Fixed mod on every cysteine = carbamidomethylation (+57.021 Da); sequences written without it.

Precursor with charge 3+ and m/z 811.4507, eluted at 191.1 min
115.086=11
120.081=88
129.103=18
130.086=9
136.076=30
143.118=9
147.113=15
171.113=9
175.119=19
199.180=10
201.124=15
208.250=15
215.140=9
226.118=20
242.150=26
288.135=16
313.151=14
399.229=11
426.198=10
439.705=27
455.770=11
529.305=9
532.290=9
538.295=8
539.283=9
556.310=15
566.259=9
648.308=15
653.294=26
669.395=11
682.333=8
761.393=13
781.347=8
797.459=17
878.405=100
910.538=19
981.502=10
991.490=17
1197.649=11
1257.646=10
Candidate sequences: {"IQGSGILQLFASLLIPQSSCTAK": 0.99}
Modified residues: only the fixed ones
Precursor mass error: +6.5 ppm
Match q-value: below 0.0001
Order not fixed by the main ion series: I1-Q2, G3-I6, F10-L14, S19-A22
Interpreted peaks:
115.086=11 ?
120.081=88 imm. F
129.103=18 y1-18
130.086=9 y1-17
136.076=30 ?
143.118=9 int GI-28
147.113=15 y1
171.113=9 int GI
175.119=19 ?
199.180=10 ?
201.124=15 y2-17
208.250=15 ?
215.140=9 ?
226.118=20 int PQ
242.150=26 b2
288.135=16 ?
313.151=14 int PQS
399.229=11 ?
426.198=10 b5-17
439.705=27 y8(2+)
455.770=11 ?
529.305=9 ?
532.290=9 ?
538.295=8 b6-18
539.283=9 b6-17
556.310=15 b6
566.259=9 y5
648.308=15 ?
653.294=26 y6
669.395=11 b7
682.333=8 ?
761.393=13 ?
781.347=8 y7
797.459=17 b8
878.405=100 y8
910.538=19 b9
981.502=10 ?
991.490=17 y9
1197.649=11 ?
1257.646=10 ?

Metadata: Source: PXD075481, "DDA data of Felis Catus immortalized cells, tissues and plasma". The biological source of the sample is Felis catus. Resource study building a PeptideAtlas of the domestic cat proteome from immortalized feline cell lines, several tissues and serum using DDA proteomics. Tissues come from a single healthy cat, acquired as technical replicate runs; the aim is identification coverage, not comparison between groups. Proteins were digested with trypsin. Recorded with HCD fragmentation (instrument: Q Exactive HF).